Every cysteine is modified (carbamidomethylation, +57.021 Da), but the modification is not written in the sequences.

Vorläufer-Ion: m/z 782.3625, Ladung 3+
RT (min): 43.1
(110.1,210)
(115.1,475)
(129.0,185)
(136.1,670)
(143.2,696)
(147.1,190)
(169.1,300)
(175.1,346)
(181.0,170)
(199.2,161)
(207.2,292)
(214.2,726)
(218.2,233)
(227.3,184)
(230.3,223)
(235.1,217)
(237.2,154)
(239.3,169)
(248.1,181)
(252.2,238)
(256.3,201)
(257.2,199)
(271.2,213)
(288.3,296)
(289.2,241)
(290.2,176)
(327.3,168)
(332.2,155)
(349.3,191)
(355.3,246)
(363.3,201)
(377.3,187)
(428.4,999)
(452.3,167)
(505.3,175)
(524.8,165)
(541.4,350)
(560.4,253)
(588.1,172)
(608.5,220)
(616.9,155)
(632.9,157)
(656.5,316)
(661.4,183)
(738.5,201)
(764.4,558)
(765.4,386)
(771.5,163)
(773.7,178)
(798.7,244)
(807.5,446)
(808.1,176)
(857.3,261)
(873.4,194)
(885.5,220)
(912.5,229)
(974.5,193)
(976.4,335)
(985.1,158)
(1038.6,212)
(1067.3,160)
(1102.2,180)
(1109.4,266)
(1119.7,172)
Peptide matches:
- AAAYQQVHNAGDAYNDDRHTK [confident, 99%]
Modified residues: none; Explained intensity: 38%; Bonds covered: 13 of 20; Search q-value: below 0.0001; Organism: Salmonella phage; Residues whose order the peaks leave open: H8-D12, A13-Y14, R18-H19
What each peak is: {"imm(H)": 110.1, "a2": 115.1, "imm(Y)": 136.1, "b2": 143.2, "y1": 147.1, "b3": 214.2, "y2-H2O": 230.3, "y2": 248.1, "a4": 349.3, "b4": 377.3, "b5": 505.3, "y4": 541.4, "y9^2+": 560.4, "y5": 656.5, "y6": 771.5, "y14^2+": 807.5, "y15^2+": 857.3, "y7": 885.5, "y17^2+": 985.1, "y19^2+": 1102.2, "y9": 1119.7}

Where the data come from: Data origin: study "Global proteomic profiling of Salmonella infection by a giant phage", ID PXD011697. The sample material stems from Salmonella phage SPN3US. Experimental condition: material: cells; medium: M9CA medium with glucose. The digest was prepared with trypsin. The experiment used Orbitrap Fusion Lumos as its mass spectrometer. MS2 resolution: low (0.5 m/z tolerance).